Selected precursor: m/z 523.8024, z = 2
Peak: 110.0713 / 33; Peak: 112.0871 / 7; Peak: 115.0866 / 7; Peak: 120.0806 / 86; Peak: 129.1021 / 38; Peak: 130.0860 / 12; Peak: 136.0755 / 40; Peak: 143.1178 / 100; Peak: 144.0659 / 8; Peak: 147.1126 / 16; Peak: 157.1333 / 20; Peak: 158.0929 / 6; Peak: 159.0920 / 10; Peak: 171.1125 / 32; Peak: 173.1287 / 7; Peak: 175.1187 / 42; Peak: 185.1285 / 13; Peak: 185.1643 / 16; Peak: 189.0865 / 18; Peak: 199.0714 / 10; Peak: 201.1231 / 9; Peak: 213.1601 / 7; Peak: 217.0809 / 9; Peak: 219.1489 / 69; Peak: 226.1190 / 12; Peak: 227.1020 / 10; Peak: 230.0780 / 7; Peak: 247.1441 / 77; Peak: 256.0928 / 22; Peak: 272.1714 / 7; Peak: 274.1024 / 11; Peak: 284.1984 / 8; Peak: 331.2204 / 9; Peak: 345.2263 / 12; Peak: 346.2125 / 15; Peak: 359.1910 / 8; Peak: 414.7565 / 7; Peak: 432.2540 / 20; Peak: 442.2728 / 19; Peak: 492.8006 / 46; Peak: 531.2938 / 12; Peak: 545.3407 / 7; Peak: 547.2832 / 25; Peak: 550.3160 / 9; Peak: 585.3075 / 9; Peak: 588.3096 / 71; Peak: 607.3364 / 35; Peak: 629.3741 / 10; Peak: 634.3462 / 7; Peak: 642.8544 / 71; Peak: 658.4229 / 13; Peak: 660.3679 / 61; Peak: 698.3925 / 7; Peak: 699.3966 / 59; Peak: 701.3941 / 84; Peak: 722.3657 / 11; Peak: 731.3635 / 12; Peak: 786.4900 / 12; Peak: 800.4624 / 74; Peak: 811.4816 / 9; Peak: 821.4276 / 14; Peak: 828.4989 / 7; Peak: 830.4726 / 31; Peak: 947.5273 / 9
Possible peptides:
1. VFVLGGEGLR: very high
Modified residues: none; Molecular formula: C48H79N13O13; Calculated mass: 1045.5920 Da; Intensity explained: 36%; Bonds covered: 7 of 9; Observed mass: 1045.590 Da; Specificity: one end was not made by the enzyme; Stretches of unproven order: G6-E7, G8-L9
Fragment assignments: 175.1187 (y1), 345.2263 (y3), 531.2938 (y5), 588.3096 (y6), 701.3941 (y7), 800.4624 (y8), 947.5273 (y9), 247.1441 (b2), 346.2125 (b3), 158.0929 (y1-NH3), 219.1489 (a2), 112.0871 (immonium R-NH3), 120.0806 (immonium F)

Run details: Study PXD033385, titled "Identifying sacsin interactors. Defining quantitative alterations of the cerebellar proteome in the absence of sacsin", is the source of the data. Organisms in this study: Homo sapiens and Mus musculus. Sample details: strain: C57BL/6; material: cerebellum; genotype: Sacs knockout; extract: whole tissue lysate (8 M urea); method: Orbitrap Exploris 480. Proteolytic enzyme: trypsin. Dissociation method: HCD.